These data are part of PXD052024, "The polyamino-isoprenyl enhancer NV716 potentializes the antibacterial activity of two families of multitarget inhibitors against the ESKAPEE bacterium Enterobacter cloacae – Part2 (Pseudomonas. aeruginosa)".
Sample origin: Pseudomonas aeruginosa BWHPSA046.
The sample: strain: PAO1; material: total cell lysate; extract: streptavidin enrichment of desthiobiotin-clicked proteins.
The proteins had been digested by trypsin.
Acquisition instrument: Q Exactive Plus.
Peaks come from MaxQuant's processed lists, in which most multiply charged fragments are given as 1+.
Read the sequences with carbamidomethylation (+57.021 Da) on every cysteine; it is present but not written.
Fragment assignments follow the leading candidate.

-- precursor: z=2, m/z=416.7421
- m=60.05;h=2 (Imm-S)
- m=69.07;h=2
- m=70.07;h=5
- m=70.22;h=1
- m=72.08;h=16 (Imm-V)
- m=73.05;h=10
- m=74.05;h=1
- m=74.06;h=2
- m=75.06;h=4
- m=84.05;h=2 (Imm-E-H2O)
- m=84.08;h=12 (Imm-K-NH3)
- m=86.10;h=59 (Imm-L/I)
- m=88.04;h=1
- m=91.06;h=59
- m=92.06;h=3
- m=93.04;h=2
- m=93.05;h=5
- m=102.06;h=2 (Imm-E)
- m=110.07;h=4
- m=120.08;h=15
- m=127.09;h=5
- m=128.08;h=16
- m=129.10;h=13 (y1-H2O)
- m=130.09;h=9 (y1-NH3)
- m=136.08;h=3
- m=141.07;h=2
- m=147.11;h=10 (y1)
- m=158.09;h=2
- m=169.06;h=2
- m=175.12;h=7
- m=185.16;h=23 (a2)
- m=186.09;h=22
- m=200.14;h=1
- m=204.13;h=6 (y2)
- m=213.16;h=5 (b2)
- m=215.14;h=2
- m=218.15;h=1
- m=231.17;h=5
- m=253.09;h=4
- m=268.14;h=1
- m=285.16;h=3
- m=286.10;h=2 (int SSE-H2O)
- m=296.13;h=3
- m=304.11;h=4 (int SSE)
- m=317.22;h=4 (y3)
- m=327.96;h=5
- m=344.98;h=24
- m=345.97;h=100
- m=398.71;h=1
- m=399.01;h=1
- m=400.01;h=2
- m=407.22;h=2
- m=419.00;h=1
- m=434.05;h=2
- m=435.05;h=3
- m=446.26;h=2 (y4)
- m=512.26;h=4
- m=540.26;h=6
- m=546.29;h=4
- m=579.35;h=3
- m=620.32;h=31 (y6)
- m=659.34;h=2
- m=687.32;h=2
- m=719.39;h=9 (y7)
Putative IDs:
- IVSSELGK (very high, 99%)
Mods: none | Calculated mass: 831.4702 Da | Precursor error: -0.6 ppm | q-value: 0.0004 | Protein's organism: Pseudomonas aeruginosa | Precursor neutral mass: 831.470 Da | Residues whose order the peaks leave open: none